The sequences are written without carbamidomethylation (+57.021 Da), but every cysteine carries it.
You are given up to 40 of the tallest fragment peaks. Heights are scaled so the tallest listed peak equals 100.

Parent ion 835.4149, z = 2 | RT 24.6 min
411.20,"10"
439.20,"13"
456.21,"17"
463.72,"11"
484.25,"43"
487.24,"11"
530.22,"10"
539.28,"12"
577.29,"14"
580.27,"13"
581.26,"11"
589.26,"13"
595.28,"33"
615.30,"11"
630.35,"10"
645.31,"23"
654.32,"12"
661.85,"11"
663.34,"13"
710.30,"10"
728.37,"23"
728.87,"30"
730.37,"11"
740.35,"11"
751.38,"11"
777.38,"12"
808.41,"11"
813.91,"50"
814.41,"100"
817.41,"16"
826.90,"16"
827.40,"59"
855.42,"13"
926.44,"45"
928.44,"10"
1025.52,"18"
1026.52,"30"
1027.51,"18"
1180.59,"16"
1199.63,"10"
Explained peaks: 926.44 -> y8 | 484.25 -> y4 | 595.28 -> y5-H2O | 728.87 -> y13 2+ isotope | 645.31 -> b6 | 728.37 -> y13 2+ | 1025.52 -> y9 | 456.21 -> b5-H2O | 826.90 -> precursor-NH3 2+ | 855.42 -> y7 | 777.38 -> y14-NH3 2+ | 463.72 -> y8 2+
Peptide call: VDSTAK[Carbamyl]VAEIEHAEK
Confidence in the match: 40%
Measured neutral mass: 1668.815 Da

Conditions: The sample: organism: Macaca fascicularis; material: sperm. Digestion protease: trypsin. Source instrument: timsTOF Pro.